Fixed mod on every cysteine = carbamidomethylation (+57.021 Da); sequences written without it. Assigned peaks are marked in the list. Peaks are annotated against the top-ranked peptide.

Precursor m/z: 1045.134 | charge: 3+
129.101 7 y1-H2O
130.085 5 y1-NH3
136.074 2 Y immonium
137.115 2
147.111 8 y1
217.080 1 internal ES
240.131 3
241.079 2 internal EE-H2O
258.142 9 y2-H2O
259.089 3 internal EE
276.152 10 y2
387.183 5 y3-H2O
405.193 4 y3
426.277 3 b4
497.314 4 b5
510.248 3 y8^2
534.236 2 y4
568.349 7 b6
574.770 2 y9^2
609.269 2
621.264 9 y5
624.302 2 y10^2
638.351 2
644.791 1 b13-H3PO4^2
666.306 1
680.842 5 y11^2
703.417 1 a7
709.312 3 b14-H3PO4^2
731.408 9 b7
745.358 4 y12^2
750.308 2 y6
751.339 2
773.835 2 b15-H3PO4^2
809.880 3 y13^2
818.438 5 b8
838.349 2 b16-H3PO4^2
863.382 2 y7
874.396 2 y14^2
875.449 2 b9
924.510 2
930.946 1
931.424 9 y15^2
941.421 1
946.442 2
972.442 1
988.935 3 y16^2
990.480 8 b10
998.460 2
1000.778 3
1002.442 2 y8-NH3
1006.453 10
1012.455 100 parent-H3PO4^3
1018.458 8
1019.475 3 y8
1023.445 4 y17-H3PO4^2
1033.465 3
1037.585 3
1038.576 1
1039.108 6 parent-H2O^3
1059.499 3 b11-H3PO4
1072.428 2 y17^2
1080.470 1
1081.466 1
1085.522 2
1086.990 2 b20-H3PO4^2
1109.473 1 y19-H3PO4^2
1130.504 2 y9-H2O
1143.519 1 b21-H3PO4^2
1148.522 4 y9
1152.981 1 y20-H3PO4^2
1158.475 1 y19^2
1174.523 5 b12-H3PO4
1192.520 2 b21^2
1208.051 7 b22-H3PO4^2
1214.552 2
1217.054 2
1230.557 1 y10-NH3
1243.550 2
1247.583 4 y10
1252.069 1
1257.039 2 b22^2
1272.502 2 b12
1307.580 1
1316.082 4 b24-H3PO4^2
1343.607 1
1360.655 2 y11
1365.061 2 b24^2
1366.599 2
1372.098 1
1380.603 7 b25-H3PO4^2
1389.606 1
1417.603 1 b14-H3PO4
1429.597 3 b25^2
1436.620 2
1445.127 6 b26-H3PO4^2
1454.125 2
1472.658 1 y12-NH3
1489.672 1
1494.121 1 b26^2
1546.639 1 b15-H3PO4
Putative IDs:
  RGLVAAYSGDS(+79.97)DNEEELVERLESEEEK 99%
Modified residues: phosphorylation on S11; Formula: C126H202N35O56P; Share of listed intensity explained: 82%; Cleavages seen: 23 of 26; Protein's organism: Homo sapiens; Neutral mass: 3132.380 Da

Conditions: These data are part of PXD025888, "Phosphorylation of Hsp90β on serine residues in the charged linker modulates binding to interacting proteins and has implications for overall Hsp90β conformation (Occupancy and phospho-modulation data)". The sample analysed here came from Homo sapiens. Recorded on Orbitrap Fusion.